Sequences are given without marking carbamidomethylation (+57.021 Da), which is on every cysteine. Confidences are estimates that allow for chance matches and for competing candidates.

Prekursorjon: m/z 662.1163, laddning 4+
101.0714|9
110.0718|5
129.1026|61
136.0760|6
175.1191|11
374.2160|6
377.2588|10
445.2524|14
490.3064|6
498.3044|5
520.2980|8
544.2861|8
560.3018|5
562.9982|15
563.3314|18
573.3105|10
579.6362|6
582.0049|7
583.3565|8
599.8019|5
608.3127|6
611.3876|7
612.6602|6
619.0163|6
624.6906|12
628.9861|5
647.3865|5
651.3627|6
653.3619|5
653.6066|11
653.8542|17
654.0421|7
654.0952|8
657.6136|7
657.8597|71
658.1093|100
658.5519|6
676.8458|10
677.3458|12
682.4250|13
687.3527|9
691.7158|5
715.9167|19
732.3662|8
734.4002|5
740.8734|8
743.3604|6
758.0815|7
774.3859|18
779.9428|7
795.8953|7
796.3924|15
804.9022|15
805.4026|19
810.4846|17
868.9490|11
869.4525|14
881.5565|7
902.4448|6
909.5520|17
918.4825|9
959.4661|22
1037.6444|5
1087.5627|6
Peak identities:
101.0714 immonium Q
110.0718 immonium H
175.1191 y1
374.2160 y3
445.2524 y4
498.3044 b4
520.2980 b13 3+
544.2861 y10 2+
562.9982 b14 3+
563.3314 b14 3+ isotope
573.3105 y5
579.6362 y15 3+
582.0049 b15 3+
583.3565 b10 2+
599.8019 y11-NH3 2+
608.3127 y11 2+
611.3876 b5
612.6602 y16 3+
624.6906 b16 3+
647.3865 b11 2+
657.6136 prec-H2O 4+
657.8597 prec-NH3 4+
658.1093 prec-NH3 4+ isotope
676.8458 y12 2+
677.3458 y12 2+ isotope
682.4250 b6
687.3527 y6
691.7158 b18 3+
715.9167 b12 2+
732.3662 y13-NH3 2+
734.4002 b19 3+
740.8734 y13 2+
758.0815 b20 3+
774.3859 y7
779.9428 b13 2+
795.8953 y14-H2O 2+
796.3924 y14-NH3 2+
804.9022 y14 2+
805.4026 y14 2+ isotope
810.4846 b7
868.9490 y15 2+
869.4525 y15 2+ isotope
881.5565 a8
902.4448 y8
909.5520 b8
918.4825 y16 2+
959.4661 y9
1037.6444 b9
1087.5627 y10
Peptide matches:
  IRDILAQVKQQHQKGQSNQAQAR [99%]
Elemental formula: C110H189N41O35 | Explained intensity: 80% | Species: Homo sapiens | Measured neutral mass: 2644.436 Da | Order not fixed by the main ion series: I1-I4, Q21-A22

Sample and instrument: The biological source of the sample is Homo sapiens. The sample: strain: K562; material: cytoplasmic fraction; extract: total protein; method: nanoLC-MS/MS Q Exactive Plus, data-dependent; fraction: unfractionated. Digestion of the proteins employed trypsin. Precursor fragmentation: HCD.